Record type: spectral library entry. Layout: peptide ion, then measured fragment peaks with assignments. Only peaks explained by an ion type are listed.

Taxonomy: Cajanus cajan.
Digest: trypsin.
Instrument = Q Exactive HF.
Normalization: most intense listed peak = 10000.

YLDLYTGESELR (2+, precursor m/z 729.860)
> 136.076 <10000> imm. Y
> 158.092 <229> y_1-NH3
> 175.119 <1663> y_1
> 201.123 <859> int LD-CO
> 229.118 <788> int LD
> 249.160 <6260> a_2
> 265.118 <379> int YT
> 271.176 <149> y_2-NH3
> 277.155 <2207> b_2
> 288.203 <1708> y_2
> 342.202 <469> int LDL
> 392.182 <5879> b_3
> 477.270 <535> a_4
> 487.250 <164> b_4-H2O
> 504.278 <1443> y_4
> 505.269 <203> b_4
> 633.322 <391> y_5
> 690.342 <3276> y_6
> 773.380 <353> y_7-H2O
> 774.364 <138> y_7-NH3
> 791.389 <6724> y_7
> 936.446 <760> y_8-H2O
> 937.429 <215> b_8-H2O
> 954.453 <7588> y_8
> 1049.527 <159> y_9-H2O
> 1067.536 <3232> y_9
> 1164.552 <537> y_10-H2O
> 1182.563 <6982> y_10
> 1295.645 <788> y_11
Reliability: 99%

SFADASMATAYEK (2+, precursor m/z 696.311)
> 130.086 <448> y_1-NH3
> 136.076 <478> imm. Y
> 141.066 <143> int AS-H2O
> 147.113 <497> y_1
> 159.076 <142> int AS
> 187.071 <548> int AD
> 207.113 <10000> a_2
> 219.112 <129> int FA
> 235.108 <3252> b_2
> 256.093 <250> int DAS-H2O
> 258.145 <518> y_2-H2O
> 274.103 <131> int DAS
> 276.156 <564> y_2
> 288.134 <243> b_3-H2O
> 293.113 <243> int YE
> 306.145 <544> b_3
> 334.140 <305> int FAD
> 336.156 <125> int TAY
> 345.140 <128> int ADAS
> 375.168 <244> int MATA
> 403.161 <295> b_4-H2O
> 421.171 <406> b_4
> 439.218 <1566> y_3
> 510.256 <979> y_4
> 611.304 <1064> y_5
> 682.342 <1379> y_6
> 813.381 <970> y_7
> 900.413 <1774> y_8
> 971.450 <1169> y_9
> 1068.467 <130> y_10-H2O
> 1086.475 <1125> y_10
> 1139.505 <289> y_11-H2O
> 1157.514 <1614> y_11
Reliability: 99%

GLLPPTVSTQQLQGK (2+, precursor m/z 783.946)
> 143.118 <2433> a_2
> 171.113 <3767> b_2
> 204.134 <1713> y_2
> 266.186 <226> b_3-H2O
> 284.196 <449> b_3
> 296.160 <558> int PPT
> 314.181 <406> y_3-H2O
> 315.166 <592> y_3-NH3
> 324.228 <215> int LLP
> 332.192 <803> y_3
> 395.228 <821> int PPTV
> 445.277 <520> y_4
> 482.259 <445> int PPTVS
> 573.335 <479> y_5
> 593.825 <1491> y_11²⁺
> 633.348 <755> y_12-H2O²⁺
> 633.839 <631> y_12-NH3²⁺
> 642.351 <10000> y_12²⁺
> 684.366 <233> y_6-NH3
> 802.438 <808> y_7
> 889.473 <2456> y_8
> 988.540 <1116> y_9
> 1089.588 <1351> y_10
> 1186.640 <3379> y_11
> 1283.693 <3135> y_12
Reliability: 99%

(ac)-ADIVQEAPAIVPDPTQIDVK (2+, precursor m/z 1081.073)
> 169.097 <374> int AP
> 228.134 <1118> int VQ
> 229.082 <757> b_2
> 258.108 <2402> int QE
> 314.171 <3235> a_3
> 327.166 <390> int PTQ
> 329.146 <1311> int QEA
> 342.166 <10000> b_3
> 357.177 <1449> int VQE
> 428.216 <396> int VQEA
> 440.251 <537> int PTQI
> 441.234 <6958> b_4
> 539.244 <609> int PDPTQ
> 555.277 <640> int PTQID
> 569.295 <677> b_5
> 652.331 <1354> int PDPTQI
> 698.336 <4062> b_6
> 769.375 <506> b_7
> 782.439 <497> y_7-H2O
> 800.453 <6499> y_7
> 866.425 <1642> b_8
> 1012.530 <5938> y_9
> 1111.604 <2656> y_10
> 1392.778 <4634> y_13
> 1463.805 <521> y_14
Reliability: 99%

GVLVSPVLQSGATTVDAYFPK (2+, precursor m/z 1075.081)
> 136.076 <846> imm. Y
> 147.113 <654> y_1
> 157.097 <3062> b_2
> 169.134 <2568> int PV-CO
> 185.092 <619> int SP
> 185.165 <1482> int VL-CO
> 187.108 <1697> int VS
> 197.129 <2874> int PV
> 213.160 <1627> int VL
> 216.097 <419> int QS
> 226.155 <1022> y_2-H2O
> 242.150 <608> int LQ
> 244.166 <5020> y_2
> 266.149 <524> int VSP-H2O
> 270.181 <10000> b_3
> 284.161 <2385> int VSP
> 300.191 <1385> int LVS
> 310.212 <1417> int PVL
> 341.255 <500> a_4
> 369.250 <1136> b_4
> 391.234 <2803> y_3
> 397.244 <618> int LVSP
> 438.272 <2080> b_5-H2O
> 456.281 <1481> b_5
> 525.302 <1173> int PVLQS
> 535.325 <383> b_6-H2O
> 553.335 <1206> b_6
> 554.297 <1433> y_4
> 625.334 <2959> y_5
> 740.360 <1971> y_6
> 765.488 <374> b_8
> 839.433 <627> y_7
> 847.446 <499> y_16²⁺
> 940.477 <1484> y_8
> 1041.526 <2012> y_9
> 1112.562 <1119> y_10
> 1169.580 <2581> y_11
> 1238.598 <376> y_12-H2O
> 1256.616 <5771> y_12
> 1367.656 <2485> y_13-NH3
> 1384.669 <1528> y_13
> 1385.675 <1593> y_13 isotope
> 1497.758 <2964> y_14
> 1693.874 <4055> y_16
> 1780.913 <2905> y_17
Reliability: 99%